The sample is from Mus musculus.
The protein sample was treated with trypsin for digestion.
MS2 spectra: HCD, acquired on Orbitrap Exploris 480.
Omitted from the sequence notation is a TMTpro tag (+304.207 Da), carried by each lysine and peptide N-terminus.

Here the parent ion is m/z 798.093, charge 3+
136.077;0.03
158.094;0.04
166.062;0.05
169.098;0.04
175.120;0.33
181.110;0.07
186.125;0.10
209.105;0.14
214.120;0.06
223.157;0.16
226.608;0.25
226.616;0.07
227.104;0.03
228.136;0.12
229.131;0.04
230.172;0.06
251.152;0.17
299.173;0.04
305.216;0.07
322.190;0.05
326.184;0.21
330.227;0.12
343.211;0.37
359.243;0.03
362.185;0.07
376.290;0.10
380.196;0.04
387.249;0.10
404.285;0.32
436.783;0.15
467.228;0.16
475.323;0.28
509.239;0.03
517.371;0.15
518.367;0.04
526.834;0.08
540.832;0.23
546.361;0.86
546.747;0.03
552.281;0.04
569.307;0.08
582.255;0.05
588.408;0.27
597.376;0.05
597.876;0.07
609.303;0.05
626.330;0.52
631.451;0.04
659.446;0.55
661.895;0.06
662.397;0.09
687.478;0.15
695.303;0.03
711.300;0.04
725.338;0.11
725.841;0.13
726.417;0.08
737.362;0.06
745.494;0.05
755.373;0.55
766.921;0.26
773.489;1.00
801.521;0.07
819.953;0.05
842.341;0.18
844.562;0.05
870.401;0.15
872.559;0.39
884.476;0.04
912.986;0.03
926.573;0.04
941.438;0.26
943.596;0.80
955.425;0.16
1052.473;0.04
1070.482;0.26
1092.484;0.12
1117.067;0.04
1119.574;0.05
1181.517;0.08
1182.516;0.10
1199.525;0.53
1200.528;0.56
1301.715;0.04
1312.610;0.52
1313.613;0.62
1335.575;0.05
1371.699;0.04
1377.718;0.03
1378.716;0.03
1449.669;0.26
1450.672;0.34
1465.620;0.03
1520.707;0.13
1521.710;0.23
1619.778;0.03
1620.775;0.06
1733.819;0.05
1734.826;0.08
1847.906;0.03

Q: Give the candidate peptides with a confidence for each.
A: VAAINVAHLEEADEGPEPAR
Probability correct: 0.99
Alternative assignments: -

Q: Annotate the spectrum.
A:
- 158.094: y1-NH3
- 169.098: internal-PA
- 175.120: y1
- 181.110: internal-AH-CO
- 186.125: internal-NV-CO
- 209.105: internal-AH
- 214.120: internal-NV
- 223.157: internal-HL-CO
- 227.104: internal-PE
- 228.136: internal-IN
- 229.131: y2-NH3
- 251.152: internal-HL
- 299.173: internal-AIN
- 305.216: tag ion
- 322.190: internal-AHL
- 326.184: y3-NH3
- 343.211: y3
- 362.185: internal-HLE-H2O
- 376.290: a1
- 380.196: internal-HLE
- 404.285: b1
- 475.323: b2
- 509.239: internal-HLEE
- 518.367: a3
- 540.832: b8^2
- 546.361: b3
- 552.281: y5-NH3
- 569.307: y5
- 597.376: b9^2
- 597.876: b9^2 M+1
- 609.303: y6-NH3
- 626.330: y6
- 631.451: a4
- 659.446: b4
- 661.895: b10^2
- 662.397: b10^2 M+1
- 725.338: y13^2
- 725.841: y13^2 M+1
- 726.417: b11^2
- 737.362: y7-H2O
- 745.494: a5
- 755.373: y7
- 773.489: b5
- 844.562: a6
- 870.401: y8
- 872.559: b6
- 926.573: b7-NH3
- 941.438: y9
- 943.596: b7
- 1052.473: y10-H2O
- 1070.482: y10
- 1181.517: y11-H2O
- 1182.516: y11-H2O M+1
- 1199.525: y11
- 1200.528: y11 M+1
- 1312.610: y12
- 1313.613: y12 M+1
- 1449.669: y13
- 1450.672: y13 M+1
- 1520.707: y14
- 1521.710: y14 M+1
- 1619.778: y15
- 1620.775: y15 M+1
- 1733.819: y16
- 1734.826: y16 M+1

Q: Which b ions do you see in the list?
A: b1, b2, b3, b4, b5, b6, b7, b8, b9, b10 and b11.

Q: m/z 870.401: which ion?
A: m/z 870.401 is y8: the last 8 residues (DEGPEPAR), charge 1+.

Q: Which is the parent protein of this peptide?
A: Calcium/calmodulin-dependent protein kinase kinase 1 (Camkk1, Q8VBY2), residues 20 to 39.

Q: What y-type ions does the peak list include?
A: y1, y3, y5, y6, y7, y8, y9, y10, y11, y12, y13, y14, y15 and y16.